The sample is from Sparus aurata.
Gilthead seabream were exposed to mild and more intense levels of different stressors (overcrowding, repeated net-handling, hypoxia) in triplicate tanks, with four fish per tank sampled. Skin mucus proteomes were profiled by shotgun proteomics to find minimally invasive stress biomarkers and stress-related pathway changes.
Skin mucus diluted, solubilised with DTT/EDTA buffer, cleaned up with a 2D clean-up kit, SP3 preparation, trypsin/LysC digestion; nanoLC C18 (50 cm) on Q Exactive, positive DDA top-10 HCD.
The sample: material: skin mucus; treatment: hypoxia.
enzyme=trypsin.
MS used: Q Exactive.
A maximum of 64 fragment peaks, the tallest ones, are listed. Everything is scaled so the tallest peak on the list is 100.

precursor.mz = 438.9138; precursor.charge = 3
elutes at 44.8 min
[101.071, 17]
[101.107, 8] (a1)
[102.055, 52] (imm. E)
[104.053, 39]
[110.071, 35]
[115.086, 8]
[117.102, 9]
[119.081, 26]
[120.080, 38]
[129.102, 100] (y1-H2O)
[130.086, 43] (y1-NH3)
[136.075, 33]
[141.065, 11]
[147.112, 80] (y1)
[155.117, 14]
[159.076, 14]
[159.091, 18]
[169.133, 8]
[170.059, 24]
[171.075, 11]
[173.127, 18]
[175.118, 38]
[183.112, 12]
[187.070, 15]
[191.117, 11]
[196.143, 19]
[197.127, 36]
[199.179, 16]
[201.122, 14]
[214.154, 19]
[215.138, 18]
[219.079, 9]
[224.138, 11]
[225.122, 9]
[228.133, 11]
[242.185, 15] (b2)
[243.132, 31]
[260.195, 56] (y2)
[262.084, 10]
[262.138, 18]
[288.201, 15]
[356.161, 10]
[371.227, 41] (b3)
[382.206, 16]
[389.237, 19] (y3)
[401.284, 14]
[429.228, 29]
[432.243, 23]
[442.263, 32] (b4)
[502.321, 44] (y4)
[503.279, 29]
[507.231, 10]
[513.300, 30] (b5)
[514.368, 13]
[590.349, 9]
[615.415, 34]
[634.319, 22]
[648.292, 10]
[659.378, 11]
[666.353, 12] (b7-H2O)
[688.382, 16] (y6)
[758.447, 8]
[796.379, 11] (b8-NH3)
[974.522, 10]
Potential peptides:
1. KLEAANGELELK (confident, 99%)
Modifications: none | Molecular formula: C57H99N15O20 | Calculated mass: 1313.7191 Da | Error: +0.4 ppm | Matched intensity: 39% | Bonds covered: 9 of 11 | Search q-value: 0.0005 | Protein match: Keratin, type I cytoskeletal 13-like (LOC115575999, A0A671WD04) | Residues: 94-105 | Taxon: Sparus aurata | Observed mass: 1313.720 Da | Order not fixed by the main ion series: K1-L2, G7-E8